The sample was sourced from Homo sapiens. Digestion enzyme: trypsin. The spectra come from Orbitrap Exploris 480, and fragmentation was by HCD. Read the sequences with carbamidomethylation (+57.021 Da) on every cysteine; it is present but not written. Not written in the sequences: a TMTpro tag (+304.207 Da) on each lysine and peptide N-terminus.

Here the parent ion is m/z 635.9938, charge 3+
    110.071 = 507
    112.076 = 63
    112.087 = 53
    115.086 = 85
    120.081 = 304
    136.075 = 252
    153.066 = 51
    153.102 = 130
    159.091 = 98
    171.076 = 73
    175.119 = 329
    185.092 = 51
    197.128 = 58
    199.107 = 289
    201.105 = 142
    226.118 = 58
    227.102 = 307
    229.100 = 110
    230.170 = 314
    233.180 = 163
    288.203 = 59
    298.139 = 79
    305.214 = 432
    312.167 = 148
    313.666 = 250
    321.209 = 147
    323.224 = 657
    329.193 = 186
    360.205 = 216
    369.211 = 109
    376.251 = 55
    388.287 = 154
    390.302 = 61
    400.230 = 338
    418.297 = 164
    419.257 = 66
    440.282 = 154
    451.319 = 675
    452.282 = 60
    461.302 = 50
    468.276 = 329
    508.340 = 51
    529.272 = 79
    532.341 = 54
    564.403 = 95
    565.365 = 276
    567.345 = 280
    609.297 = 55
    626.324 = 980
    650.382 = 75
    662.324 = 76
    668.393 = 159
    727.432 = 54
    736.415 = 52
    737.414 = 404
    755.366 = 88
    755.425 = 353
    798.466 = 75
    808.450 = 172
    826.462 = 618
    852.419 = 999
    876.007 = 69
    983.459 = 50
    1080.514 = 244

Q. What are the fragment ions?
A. y1+ 175.119, y3+ 329.193, y4+ 400.230, y5+ 529.272, y6+ 626.324, y6++ 313.666, y7+ 755.366, y8+ 852.419, y9+ 983.459, y10+ 1080.514, b1+ 468.276, b2+ 567.345, b3+ 668.393, b4+ 755.425, b5+ 826.462, y3-NH3+ 312.167, y6-NH3+ 609.297, b3-H2O+ 650.382, b4-H2O+ 737.414, b5-H2O+ 808.450, a1+ 440.282, a4+ 727.432, a5+ 798.466, PE-CO internal 199.107, PM-CO internal 201.105, APG internal 226.118, PE internal 227.102, PM internal 229.100, PQ[Deamidated]A internal 298.139, imm(R-NH3) 112.087, imm(Y) 136.075, tag ion 305.214

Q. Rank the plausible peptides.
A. YVTSAPMPEPQ[Deamidated]APGR
Estimated confidence: confident, 99%
Could also be: nothing close